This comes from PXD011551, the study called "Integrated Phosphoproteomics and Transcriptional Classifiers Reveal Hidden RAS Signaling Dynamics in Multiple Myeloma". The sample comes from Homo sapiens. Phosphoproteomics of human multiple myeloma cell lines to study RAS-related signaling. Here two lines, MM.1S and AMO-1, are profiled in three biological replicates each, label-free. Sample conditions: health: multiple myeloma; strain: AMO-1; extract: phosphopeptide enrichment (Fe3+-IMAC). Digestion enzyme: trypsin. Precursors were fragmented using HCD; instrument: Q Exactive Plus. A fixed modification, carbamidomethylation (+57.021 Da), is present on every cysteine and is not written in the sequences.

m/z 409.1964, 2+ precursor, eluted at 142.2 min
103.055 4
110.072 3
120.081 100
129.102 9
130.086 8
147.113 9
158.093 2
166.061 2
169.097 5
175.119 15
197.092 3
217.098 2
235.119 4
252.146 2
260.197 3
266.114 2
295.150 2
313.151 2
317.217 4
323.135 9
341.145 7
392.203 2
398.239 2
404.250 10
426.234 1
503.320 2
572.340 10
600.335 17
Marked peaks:
  120.08 imm F
  404.25 y(4)
  572.34 y(6)-H3PO4
  147.11 y(1)
  129.10 y(1)-H2O
  130.09 y(1)-NH3
  317.22 y(3)
  260.20 y(2)
  217.10 b(2)-H3PO4
  503.32 y(5)
Peptide: FS(+79.97)VSGLK, 0.99
Monoisotopic mass: 816.3783 Da; Error: -0.0 ppm; Intensity explained: 65%; Observed mass: 816.378 Da